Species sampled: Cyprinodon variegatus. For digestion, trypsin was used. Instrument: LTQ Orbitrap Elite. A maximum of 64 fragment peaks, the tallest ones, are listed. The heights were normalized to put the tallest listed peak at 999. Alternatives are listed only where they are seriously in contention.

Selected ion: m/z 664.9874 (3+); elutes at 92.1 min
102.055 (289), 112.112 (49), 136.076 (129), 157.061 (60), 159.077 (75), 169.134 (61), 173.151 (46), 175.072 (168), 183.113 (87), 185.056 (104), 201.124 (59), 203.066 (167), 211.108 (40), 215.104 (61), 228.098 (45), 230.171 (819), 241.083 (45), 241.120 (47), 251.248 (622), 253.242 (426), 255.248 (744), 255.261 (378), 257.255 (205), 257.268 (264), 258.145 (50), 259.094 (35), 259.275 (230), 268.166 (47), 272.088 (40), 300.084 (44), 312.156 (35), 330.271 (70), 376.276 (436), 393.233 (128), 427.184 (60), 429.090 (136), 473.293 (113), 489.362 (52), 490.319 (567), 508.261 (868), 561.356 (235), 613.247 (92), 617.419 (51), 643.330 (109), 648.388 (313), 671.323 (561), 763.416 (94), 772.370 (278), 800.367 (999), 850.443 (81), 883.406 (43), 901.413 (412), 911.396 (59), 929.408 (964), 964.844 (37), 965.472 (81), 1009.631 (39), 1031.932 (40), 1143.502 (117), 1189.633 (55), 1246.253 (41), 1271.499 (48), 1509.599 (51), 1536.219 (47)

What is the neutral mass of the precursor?
That works out to 1991.940 Da: (m/z − 1.00728) × 3.

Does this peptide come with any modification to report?
Yes, record a TMT 6/10/11-plex tag on the N-terminus and a TMT 6/10/11-plex tag on K13.

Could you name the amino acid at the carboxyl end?
K, lysine.

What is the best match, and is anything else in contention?
#1 [+229.1629]-YDYEEVDSDSANK[+229.1629] - 99%

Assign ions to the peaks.
mz,ion
102.055,imm E
136.076,imm Y
159.077,internal-SA
175.072,internal-DS-CO
185.056,internal-DS-H2O
203.066,internal-DS
215.104,internal-VD
230.171,cleaved tag
241.083,internal-EE-H2O
259.094,internal-EE
376.276,y1+
393.233,b1+
473.293,y2-NH3+
490.319,y2+
508.261,b2+
561.356,y3+
643.330,a3+
648.388,y4+
671.323,b3+
763.416,y5+
772.370,a4+
800.367,b4+
850.443,y6+
901.413,a5+
911.396,b5-H2O+
929.408,b5+
965.472,y7+
1143.502,b7+

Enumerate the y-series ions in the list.
y1, y2, y3, y4, y5, y6 and y7.

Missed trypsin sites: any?
No site was missed.

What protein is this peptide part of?
Phosphoglucomutase 1 (A0A3Q2CA10), residues 427 to 439.